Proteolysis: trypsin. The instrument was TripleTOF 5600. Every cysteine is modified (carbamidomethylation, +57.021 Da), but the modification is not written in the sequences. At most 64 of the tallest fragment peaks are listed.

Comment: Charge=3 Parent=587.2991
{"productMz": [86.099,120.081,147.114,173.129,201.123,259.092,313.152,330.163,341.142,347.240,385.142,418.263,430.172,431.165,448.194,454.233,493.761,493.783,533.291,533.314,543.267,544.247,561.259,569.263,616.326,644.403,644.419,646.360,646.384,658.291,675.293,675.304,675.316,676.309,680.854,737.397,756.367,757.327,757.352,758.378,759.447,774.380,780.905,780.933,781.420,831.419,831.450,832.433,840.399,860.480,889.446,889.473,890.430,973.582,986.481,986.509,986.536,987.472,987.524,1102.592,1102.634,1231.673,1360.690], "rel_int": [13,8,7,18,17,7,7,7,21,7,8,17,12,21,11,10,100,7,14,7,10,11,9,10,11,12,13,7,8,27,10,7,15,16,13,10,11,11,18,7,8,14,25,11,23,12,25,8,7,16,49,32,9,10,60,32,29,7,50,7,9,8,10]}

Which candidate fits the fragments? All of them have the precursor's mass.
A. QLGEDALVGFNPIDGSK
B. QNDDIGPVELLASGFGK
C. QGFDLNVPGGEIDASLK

The answer is C, QGFDLNVPGGEIDASLK.

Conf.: very strong, 99%
Identified fragments: 86.099 is Imm-L/I; 120.081 is Imm-F; 147.114 is y1; 201.123 is y4-17(2+); 341.142 is internal PGGE; 418.263 is y4; 430.172 is b4-18; 493.761 is y10(2+); 533.291 is y5; 543.267 is b5-18; 544.247 is b5-17; 561.259 is b5; 646.384 is y6; 658.291 is b6-17; 675.304 is b6; 756.367 is b7-18; 757.352 is b7-17; 758.378 is y7-17; 774.380 is b7; 832.433 is y8; 889.473 is y9; 986.509 is y10